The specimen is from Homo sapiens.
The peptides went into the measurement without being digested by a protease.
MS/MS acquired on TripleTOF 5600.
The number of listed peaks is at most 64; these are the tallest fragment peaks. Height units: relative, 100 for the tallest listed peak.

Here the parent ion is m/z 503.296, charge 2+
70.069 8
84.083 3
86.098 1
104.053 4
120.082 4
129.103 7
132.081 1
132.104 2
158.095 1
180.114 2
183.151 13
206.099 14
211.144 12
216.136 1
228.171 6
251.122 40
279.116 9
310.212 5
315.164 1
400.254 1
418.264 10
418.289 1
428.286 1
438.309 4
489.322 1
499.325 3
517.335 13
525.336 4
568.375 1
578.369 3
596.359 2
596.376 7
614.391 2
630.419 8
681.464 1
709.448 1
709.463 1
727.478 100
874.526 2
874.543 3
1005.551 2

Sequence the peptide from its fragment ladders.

Precursor m/z 503.296, charge 2+, neutral mass 1004.577 Da.

y-ion ladder, read starting at the C-terminus, from H2O plus a proton (19.018):
y1 132.104: +113.086 = L/I
y 418.264: +286.160 = a gap (residues unknown)
y 517.335: +99.071 = V
y 630.419: +113.084 = L/I
y 727.478: +97.059 = P
y 874.543: +147.065 = F
Mass difference, last y ion to MH+: 131.04 = M

The steps fix MFPLV[286.160]L, where a mass stands for residues that they leave open. Read L as L or I.

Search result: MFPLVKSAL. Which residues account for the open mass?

- KSA: calculated 286.164, observed 286.160
Its calculated mass is 1004.573 Da, and the precursor gives 1004.577.

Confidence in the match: very high, 99%
Fragment assignments:
- y1, 132.104
- y4, 418.264
- y5, 517.335
- y6, 630.419
- y7, 727.478
- y8, 874.543
- b2, 279.116
- y4-H2O, 400.254
- y5-H2O, 499.325
- y7-H2O, 709.463
- a2, 251.122
- internal-PL-CO, 183.151
- internal-PL, 211.144
- internal-KS, 216.136
- internal-VK, 228.171
- internal-PLV, 310.212
- internal-LVKS, 428.286
- internal-PLVK, 438.309
- internal-PLVKS, 525.336
- internal-PLVKSA, 596.376
- imm L/I, 86.098
- imm M, 104.053
- imm F, 120.082